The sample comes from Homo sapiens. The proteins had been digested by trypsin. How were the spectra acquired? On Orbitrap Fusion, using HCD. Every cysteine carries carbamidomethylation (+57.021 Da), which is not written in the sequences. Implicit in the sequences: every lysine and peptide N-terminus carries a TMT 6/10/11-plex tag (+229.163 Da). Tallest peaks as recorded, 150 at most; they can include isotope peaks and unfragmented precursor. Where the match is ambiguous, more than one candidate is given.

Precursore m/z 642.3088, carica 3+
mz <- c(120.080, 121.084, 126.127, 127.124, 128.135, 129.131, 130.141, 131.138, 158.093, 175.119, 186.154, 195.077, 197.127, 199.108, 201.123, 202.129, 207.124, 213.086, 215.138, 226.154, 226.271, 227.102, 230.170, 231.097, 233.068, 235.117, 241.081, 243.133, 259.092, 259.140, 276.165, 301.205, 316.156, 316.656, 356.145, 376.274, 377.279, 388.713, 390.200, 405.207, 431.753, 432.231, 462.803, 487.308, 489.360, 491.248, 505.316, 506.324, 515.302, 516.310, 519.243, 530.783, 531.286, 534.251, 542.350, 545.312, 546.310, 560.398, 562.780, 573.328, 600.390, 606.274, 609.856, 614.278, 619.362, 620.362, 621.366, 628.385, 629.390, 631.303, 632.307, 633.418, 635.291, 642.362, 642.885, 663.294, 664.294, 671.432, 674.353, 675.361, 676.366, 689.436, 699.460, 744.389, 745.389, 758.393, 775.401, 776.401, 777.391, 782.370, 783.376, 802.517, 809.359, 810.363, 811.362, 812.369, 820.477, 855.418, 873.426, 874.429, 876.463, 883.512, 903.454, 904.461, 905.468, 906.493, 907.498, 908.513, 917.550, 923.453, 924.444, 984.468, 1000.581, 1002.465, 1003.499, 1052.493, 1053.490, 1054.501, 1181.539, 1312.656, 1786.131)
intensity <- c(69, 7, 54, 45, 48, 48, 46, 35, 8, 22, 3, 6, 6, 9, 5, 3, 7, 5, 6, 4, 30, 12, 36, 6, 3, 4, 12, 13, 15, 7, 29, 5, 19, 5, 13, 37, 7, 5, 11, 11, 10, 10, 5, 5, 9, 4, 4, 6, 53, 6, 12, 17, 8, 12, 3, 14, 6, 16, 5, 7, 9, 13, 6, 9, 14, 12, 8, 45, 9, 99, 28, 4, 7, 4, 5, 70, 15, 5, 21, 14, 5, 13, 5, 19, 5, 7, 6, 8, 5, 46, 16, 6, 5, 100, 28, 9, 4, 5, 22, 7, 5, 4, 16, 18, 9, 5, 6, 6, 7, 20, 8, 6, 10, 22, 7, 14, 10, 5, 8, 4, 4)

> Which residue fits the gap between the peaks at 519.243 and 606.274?
The gap comes to 87.031. The residue that fits is serine (S), residue mass 87.032.

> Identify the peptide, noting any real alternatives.
1) CESGFIEELPEETR: 0.99

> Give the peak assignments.
120.08 Imm-F
121.08 Imm-F M+1
126.13 tag reporter
127.12 tag reporter
128.14 tag reporter
129.13 tag reporter
130.14 tag reporter
131.14 tag reporter
158.09 y1-NH3+
175.12 y1+
199.11 internal PE-CO
213.09 internal ET-H2O
215.14 internal IE-CO
227.10 internal PE
230.17 tag ion
231.10 internal ET
241.08 internal EE-H2O
243.13 internal IE
259.09 internal EE
259.14 y2-NH3+
276.17 y2+
316.16 y5++
316.66 y5++ M+1
356.15 internal PEE
390.20 b1+
405.21 y3+
491.25 a2+
519.24 b2+
534.25 y4+
606.27 b3+
614.28 y5-NH3+
631.30 y5+
632.31 y5+ M+1
663.29 b4+
664.29 b4+ M+1
744.39 y6+
745.39 y6+ M+1
782.37 a5+
783.38 a5+ M+1
810.36 b5+
811.36 b5+ M+1
812.37 b5+ M+2
855.42 y7-H2O+
873.43 y7+
874.43 y7+ M+1
923.45 b6+
984.47 y8-H2O+
1002.47 y8+
1052.49 b7+
1053.49 b7+ M+1
1054.50 b7+ M+2
1181.54 b8+

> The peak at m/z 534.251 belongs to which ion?
m/z 534.251 is labelled y4+, which refers to the last 4 residues (EETR), charge 1+.

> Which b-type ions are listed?
b1, b2, b3, b4, b5, b6, b7 and b8.

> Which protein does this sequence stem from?
E3 ubiquitin-protein ligase RNF126 (RNF126, Q9BV68), residues 32 to 45.

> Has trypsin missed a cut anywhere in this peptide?
Zero missed sites.